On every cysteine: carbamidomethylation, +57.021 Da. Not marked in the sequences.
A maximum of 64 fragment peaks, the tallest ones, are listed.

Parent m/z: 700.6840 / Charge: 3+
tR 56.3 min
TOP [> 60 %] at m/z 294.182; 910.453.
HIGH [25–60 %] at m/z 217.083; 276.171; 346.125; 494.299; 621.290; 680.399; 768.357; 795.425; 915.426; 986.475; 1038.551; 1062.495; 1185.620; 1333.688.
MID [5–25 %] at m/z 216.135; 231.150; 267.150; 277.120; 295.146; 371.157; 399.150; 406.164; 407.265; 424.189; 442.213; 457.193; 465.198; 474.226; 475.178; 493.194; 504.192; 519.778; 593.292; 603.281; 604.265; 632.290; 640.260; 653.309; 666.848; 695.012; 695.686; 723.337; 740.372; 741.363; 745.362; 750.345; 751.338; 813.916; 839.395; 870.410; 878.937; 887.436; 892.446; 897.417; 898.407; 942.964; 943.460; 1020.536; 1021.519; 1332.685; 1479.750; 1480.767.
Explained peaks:
294.182 y2 +FK
407.265 y3 +L
494.299 y4 +S
680.399 y6 +SV
795.425 y7 +D
910.453 y8 +D
1038.551 y9 +K
519.778 y9^2
1185.620 y10 +F
1332.685 y11 +F
666.848 y11^2
1479.750 y12 +F
813.916 y13^2 +F
942.964 y15^2 +EE
986.475 y16^2 +S
216.135 b2 +KS
474.226 b4 +EE
621.290 b5 +F
768.357 b6 +F
915.426 b7 +F
1062.495 b8 +F
653.309 b10^2 +KD
276.171 y2-H2O
892.446 y8-H2O
1020.536 y9-H2O
1021.519 y9-NH3
457.193 b4-NH3
603.281 b5-H2O
604.265 b5-NH3
750.345 b6-H2O
751.338 b6-NH3
897.417 b7-H2O
898.407 b7-NH3
593.292 a5
887.436 a7
695.012 precursor-NH3^3
217.083 internal SE
267.150 internal FF-CO
277.120 internal EF
295.146 internal FF
346.125 internal SEE
406.164 internal EEF
424.189 internal EFF
442.213 internal FFF
493.194 internal SEEF
943.460 y15^2 iso1
1333.688 y11 iso1
Best match: KSEEFFFFKDDSVSLFK 99%
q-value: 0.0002 | From protein: Arylphorin (LOC113516268, Q24995) | Organism: Galleria mellonella | Stretches of unproven order: S12-V13, F16-K17

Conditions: Sample from Galleria mellonella. Sample details: material: saliva; time: larva; medium: beeswax. Protease: trypsin. Spectra were acquired on Q Exactive HF.